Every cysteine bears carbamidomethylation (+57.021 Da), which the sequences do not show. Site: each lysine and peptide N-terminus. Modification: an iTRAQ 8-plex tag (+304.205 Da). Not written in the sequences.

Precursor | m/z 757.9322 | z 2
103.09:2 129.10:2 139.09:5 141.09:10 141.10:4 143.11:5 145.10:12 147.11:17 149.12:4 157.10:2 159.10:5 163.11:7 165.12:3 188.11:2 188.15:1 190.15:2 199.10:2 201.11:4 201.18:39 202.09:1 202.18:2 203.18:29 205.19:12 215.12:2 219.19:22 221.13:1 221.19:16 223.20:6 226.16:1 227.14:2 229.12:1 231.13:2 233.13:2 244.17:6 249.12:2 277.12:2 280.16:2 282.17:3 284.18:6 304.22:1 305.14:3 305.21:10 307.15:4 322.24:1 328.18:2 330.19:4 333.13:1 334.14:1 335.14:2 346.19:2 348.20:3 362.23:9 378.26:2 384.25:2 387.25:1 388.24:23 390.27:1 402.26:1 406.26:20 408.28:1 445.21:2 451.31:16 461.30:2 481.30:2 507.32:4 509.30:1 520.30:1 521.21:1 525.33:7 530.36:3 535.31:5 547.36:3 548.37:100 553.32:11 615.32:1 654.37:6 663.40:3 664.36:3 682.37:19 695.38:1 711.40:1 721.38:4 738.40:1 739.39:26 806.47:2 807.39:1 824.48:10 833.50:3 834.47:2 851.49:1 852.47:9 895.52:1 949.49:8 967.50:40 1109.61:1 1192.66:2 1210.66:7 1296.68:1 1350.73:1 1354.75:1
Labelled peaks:
| m/z | ion |
|---|---|
| 451.31 | y_1 +K |
| 548.37 | y_2 +P |
| 663.40 | y_3 +D |
| 833.50 | y_5 +GI |
| 1109.61 | y_7 +FE |
| 406.26 | b_1 +T |
| 553.32 | b_2 +F |
| 682.37 | b_3 +E |
| 739.39 | b_4 +G |
| 852.47 | b_5 +I |
| 967.50 | b_6 +D |
| 530.36 | y_2-H2O |
| 535.31 | b_2-H2O |
| 664.36 | b_3-H2O |
| 721.38 | b_4-H2O |
| 834.47 | b_5-H2O |
| 949.49 | b_6-H2O |
| 378.26 | a_1 |
| 525.33 | a_2 |
| 654.37 | a_3 |
| 711.40 | a_4 |
| 824.48 | a_5 |
| 229.12 | int. ID |
| 249.12 | int. FE-CO |
| 277.12 | int. FE |
| 334.14 | int. FEG |
| 305.21 | whole tag |
Match: TFEGIDPK 0.99
PTMs: only the fixed ones | Precursor mass error: -6.8 ppm | Share of listed intensity explained: 48% | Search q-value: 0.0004 | Observed mass: 1513.850 Da | Order not shown by the fragments: none

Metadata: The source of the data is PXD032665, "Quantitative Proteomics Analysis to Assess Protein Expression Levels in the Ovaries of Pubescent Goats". The sample analysed here came from Capra hircus. Experimental condition: strain: Anhui white goat; material: ovary; itraq mix: prepubertal and pubertal ovaries. The protease used was trypsin. Mass spectrometer: Q Exactive HF.